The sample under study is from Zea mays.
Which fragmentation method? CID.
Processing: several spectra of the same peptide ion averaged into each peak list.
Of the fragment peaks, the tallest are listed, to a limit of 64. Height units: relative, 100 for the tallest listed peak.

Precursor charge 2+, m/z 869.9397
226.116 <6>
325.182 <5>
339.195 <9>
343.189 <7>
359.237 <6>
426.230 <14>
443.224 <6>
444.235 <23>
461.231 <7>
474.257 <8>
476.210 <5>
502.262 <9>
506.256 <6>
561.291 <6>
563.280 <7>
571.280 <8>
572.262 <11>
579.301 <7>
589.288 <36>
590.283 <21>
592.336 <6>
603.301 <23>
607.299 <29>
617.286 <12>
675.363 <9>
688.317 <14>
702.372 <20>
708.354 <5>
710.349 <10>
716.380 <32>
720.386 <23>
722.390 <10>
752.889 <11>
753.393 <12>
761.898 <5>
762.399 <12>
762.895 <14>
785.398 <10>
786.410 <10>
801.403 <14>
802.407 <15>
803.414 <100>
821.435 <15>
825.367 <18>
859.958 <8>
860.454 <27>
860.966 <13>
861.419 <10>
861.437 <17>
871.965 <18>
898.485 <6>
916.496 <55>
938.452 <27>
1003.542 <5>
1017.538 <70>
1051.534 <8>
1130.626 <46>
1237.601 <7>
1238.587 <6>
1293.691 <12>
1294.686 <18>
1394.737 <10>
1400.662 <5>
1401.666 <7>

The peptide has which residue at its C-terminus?
The residue is lysine (K).

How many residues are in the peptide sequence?
15 amino acid residues.

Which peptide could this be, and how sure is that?
PQIYDAILN[Deamidated]GMEVFK
Certainty: 99%

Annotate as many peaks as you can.
710.349 y_6
825.367 y_7
938.452 y_8
1051.534 y_9
1237.601 y_11
1400.662 y_12
226.116 b_2
339.195 b_3
502.262 b_4
617.286 b_5
688.317 b_6
801.403 b_7
589.288 a_5
861.419 precursor-NH3²⁺
590.283 a_5+i
802.407 b_7+i
1238.587 y_11+i
1401.666 y_12+i

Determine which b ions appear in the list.
b2, b3, b4, b5, b6 and b7.

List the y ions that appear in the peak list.
y6, y7, y8, y9, y11 and y12.

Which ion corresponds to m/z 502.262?
For m/z 502.262, the assignment is b_4: the first 4 residues (PQIY), charge 1+.